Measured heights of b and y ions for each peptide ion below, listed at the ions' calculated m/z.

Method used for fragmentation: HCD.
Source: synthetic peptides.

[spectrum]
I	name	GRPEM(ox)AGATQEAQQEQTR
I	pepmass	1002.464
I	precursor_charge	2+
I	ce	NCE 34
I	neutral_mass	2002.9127
m/e	I	ion
175.119	762	y1
214.130	999	b2
276.167	207	y2
404.225	544	y3
440.225	587	b4
533.268	204	y4
789.385	173	y6
860.422	743	y7
989.465	269	y8
1117.523	297	y9
1144.505	190	b11
1218.571	322	y10
1289.608	229	y11
1346.630	564	y12
1417.667	489	y13

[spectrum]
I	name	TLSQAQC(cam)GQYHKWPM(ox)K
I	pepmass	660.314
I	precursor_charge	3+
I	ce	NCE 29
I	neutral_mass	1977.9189
m/e	I	ion
147.113	53	y1
215.139	307	b2
294.148	18	y2
302.171	35	b3
391.201	223	y3
430.230	22	b4
577.280	83	y4
595.792	46	y9++
675.808	138	y10++
705.375	56	y5
739.837	69	y11++
775.356	420	y12++
839.385	104	y13++
842.434	63	y6
882.901	999	y14++
939.443	26	y15++
974.436	18	b9
1190.578	36	y9
1350.608	25	y10

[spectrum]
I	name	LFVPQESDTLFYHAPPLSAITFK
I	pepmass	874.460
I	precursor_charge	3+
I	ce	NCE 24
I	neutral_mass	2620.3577
m/e	I	ion
147.113	10	y1
261.160	626	b2
360.228	140	b3
395.229	17	y3
487.289	41	y9++
591.338	14	y11++
672.869	10	y12++
746.403	14	y13++
824.904	10	b14++
853.469	20	y15++
876.519	8	y8
910.983	11	y16++
954.499	51	y17++
973.572	169	y9
1017.489	7	b9
1019.020	73	y18++
1044.609	40	y10
1083.049	24	y19++
1114.075	7	b20++
1131.576	999	y20++
1181.110	99	y21++
1254.644	12	y22++
1344.731	13	y12